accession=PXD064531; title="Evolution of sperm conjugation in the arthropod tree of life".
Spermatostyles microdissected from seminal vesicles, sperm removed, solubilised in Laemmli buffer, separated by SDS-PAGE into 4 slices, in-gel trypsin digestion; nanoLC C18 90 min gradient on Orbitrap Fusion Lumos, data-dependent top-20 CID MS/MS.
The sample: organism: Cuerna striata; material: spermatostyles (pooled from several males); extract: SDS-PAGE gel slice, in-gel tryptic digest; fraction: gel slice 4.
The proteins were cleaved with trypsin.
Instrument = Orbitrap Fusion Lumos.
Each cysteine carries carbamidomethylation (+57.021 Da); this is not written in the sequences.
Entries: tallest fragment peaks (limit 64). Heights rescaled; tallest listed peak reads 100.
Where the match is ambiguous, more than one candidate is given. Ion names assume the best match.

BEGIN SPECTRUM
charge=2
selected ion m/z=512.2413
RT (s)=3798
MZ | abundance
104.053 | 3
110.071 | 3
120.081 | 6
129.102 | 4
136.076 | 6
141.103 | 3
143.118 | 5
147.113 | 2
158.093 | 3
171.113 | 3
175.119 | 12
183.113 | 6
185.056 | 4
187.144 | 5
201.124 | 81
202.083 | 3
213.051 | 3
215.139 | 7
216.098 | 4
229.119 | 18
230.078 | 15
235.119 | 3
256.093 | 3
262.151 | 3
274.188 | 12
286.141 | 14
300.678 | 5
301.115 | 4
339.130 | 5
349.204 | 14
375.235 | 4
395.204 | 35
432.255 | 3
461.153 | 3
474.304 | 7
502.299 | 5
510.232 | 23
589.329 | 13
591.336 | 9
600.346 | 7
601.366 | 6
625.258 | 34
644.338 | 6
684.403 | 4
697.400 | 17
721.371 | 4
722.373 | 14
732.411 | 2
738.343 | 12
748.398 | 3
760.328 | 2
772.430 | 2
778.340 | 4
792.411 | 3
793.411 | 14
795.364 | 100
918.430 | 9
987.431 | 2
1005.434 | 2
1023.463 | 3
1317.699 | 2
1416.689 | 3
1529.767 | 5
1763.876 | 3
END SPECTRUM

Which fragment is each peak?
175.119 is y1 | 395.204 is y3 | 510.232 is y4 | 625.258 is y5 | 738.343 is y6 | 795.364 is y7 | 229.119 is b2 | 286.141 is b3 | 158.093 is y1-NH3 | 778.340 is y7-NH3 | 201.124 is a2 | 143.118 is internal LG-CO | 171.113 is internal LG | 136.076 is immonium Y

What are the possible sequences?
1. DLGLDDGYR (near certain, 99%)
Probable second peptide in the scan: SQVGDGTFPHLSQYHEKPDISGR/5 at m/z 511.85, with 216.098 is b2 | 432.255 is y4 | 644.338 is y6 | 772.430 is y7 | 1416.689 is y12 | 1529.767 is y13 | 1763.876 is y15